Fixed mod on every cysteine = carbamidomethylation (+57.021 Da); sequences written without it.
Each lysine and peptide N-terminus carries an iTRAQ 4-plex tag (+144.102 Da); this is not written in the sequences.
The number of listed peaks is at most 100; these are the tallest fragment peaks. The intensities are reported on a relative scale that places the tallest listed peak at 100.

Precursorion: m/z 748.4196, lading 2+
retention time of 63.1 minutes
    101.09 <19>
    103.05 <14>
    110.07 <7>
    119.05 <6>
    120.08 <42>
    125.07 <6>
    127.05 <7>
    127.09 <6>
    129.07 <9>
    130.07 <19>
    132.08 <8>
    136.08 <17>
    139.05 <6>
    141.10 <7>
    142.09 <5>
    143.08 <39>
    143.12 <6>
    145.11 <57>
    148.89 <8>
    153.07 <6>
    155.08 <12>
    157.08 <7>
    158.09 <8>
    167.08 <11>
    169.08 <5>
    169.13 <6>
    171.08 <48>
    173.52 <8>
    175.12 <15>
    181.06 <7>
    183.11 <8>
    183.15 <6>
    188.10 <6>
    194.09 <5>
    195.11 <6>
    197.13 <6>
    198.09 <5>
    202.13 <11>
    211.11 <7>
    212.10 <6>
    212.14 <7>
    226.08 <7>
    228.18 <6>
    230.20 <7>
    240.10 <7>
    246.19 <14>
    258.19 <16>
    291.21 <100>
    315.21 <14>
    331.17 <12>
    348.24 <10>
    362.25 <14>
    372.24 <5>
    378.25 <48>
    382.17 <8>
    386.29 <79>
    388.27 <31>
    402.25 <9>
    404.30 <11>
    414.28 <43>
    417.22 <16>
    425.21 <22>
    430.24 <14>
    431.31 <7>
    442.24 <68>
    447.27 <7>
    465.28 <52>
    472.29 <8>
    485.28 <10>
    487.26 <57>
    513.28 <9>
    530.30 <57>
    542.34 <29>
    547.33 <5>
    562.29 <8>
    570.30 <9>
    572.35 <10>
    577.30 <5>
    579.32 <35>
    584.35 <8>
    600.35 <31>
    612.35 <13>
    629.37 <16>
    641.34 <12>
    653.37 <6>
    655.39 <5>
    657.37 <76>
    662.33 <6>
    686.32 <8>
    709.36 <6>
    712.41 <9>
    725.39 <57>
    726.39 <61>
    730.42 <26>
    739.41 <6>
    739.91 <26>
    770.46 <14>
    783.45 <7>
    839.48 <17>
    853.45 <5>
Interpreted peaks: 291.21 y1 +K; 378.25 y2 +S; 465.28 y3 +S; 579.32 y4 +N; 726.39 y5 +F; 839.48 y6 +L; 258.19 b1 +L; 315.21 b2 +G; 414.28 b3 +V; 542.34 b4 +Q; 657.37 b5 +D; 447.27 y3-H2O; 562.29 y4-NH3; 709.36 y5-NH3; 230.20 a1; 386.29 a3; 629.37 a5; 739.41 parent-H2O++; 739.91 parent-NH3++; 120.08 imm. F; 145.11 cleaved tag
Candidate: LGVQDLFNSSK 0.99
Mods: only the fixed ones | Molecular formula: C61[13C]6H110N16[15N]2O20 | Monoisotopic mass: 1494.8286 Da | Precursor mass error: -2.6 ppm | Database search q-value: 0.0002 | From protein: Leukocyte elastase inhibitor (SERPINB1, P30740) | Protein positions: 291-301 | Taxon: Homo sapiens | Neutral mass: 1494.825 Da | Order not shown by the fragments: none

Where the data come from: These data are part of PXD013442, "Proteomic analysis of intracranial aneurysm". The sample was prepared from Homo sapiens. The sample: material: brain vessel tissue; groups in itraq mix: control and three intracranial aneurysm subgroups (pooled). Cleaved with trypsin. The spectra come from LTQ Orbitrap, and fragmentation was by HCD.